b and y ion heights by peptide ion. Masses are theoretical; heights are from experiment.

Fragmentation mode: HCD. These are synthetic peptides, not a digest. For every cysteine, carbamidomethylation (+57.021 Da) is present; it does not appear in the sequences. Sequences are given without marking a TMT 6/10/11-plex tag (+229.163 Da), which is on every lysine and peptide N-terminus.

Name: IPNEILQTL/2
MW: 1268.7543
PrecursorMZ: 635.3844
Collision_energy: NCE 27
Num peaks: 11
132.102 10 y1
233.150 55 y2
343.254 21 b1
361.208 16 y3
474.292 4 y4
554.350 4 b3
683.393 62 b4
796.477 100 b5
909.561 72 b6
927.515 1 y8
1037.619 35 b7

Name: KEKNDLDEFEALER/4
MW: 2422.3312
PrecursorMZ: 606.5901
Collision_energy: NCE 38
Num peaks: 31
175.119 30 y1
294.218 3 b1^2+
304.162 5 y2
358.581 1 b3^3+
358.739 4 b2^2+
396.595 4 b4^3+
417.246 7 y3
434.938 100 b5^3+
472.632 6 b6^3+
488.283 26 y4
510.975 59 b7^3+
553.989 27 b8^3+
587.428 1 b1
603.012 11 b9^3+
617.325 18 y5
646.026 21 b10^3+
651.903 9 b5^2+
669.705 8 b11^3+
708.445 2 b6^2+
750.414 10 b13^3+
764.394 13 y6
765.958 13 b7^2+
830.480 10 b8^2+
854.441 2 y12^2+
893.436 16 y7
904.014 3 b9^2+
968.535 5 b10^2+
1004.054 2 b11^2+
1008.463 7 y8
1121.547 11 y9
1236.574 1 y10

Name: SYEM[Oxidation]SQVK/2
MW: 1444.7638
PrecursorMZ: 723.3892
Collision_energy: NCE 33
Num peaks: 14
317.202 41 b1
376.276 100 y1
475.344 35 y2
480.266 23 b2
603.403 24 y3
609.308 47 b3
690.435 37 y4
756.344 11 b4
837.470 16 y5
843.376 8 b5
966.513 9 y6
971.434 16 b6
1070.503 24 b7
1129.576 13 y7

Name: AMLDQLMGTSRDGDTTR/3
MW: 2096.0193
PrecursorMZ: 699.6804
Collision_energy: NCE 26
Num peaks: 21
175.119 42 y1
276.167 4 y2
301.207 17 b1
377.214 83 y3
432.248 17 b2
545.332 17 b3
549.263 29 y5
660.359 67 b4
664.290 8 y6
717.376 4 b11^2+
719.341 75 y13^2+
774.889 29 b12^2+
788.417 50 b5
833.397 12 y15^2+
860.913 100 b14^2+
898.917 17 y16^2+
901.501 21 b6
911.437 8 b15^2+
961.961 21 b16^2+
1032.542 8 b7
1089.563 4 b8

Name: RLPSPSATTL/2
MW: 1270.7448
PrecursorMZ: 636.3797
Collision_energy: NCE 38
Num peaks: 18
132.102 19 y1
233.150 80 y2
334.197 7 y3
386.271 31 b1
390.750 5 b5^2+
434.266 59 b6^2+
469.785 70 b7^2+
499.355 12 b2
520.309 100 b8^2+
570.832 53 b9^2+
589.319 11 y6
683.440 11 b4
773.404 3 y8
867.525 12 b6
886.488 1 y9
938.562 16 b7
1039.610 10 b8
1140.657 2 b9

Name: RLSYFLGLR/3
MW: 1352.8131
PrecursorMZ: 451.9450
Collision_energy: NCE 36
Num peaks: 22
175.119 96 y1
193.639 28 b1^2+
250.181 5 b2^2+
288.203 6 y2
293.697 17 b3^2+
345.224 78 y3
375.229 19 b4^2+
386.271 4 b1
448.763 54 b5^2+
458.309 98 y4
505.305 27 b6^2+
533.816 100 b7^2+
586.387 3 b3
590.358 16 b8^2+
605.377 65 y5
749.451 11 b4
768.440 17 y6
855.472 20 y7
896.519 19 b5
968.556 14 y8
1009.603 3 b6
1066.625 23 b7

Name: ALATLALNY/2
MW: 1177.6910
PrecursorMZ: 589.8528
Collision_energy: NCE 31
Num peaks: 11
182.081 6 y1
296.124 11 y2
301.207 1 b1
409.208 1 y3
414.291 3 b2
485.328 7 b3
586.376 33 b4
699.460 49 b5
770.497 100 b6
883.581 22 b7
997.624 4 b8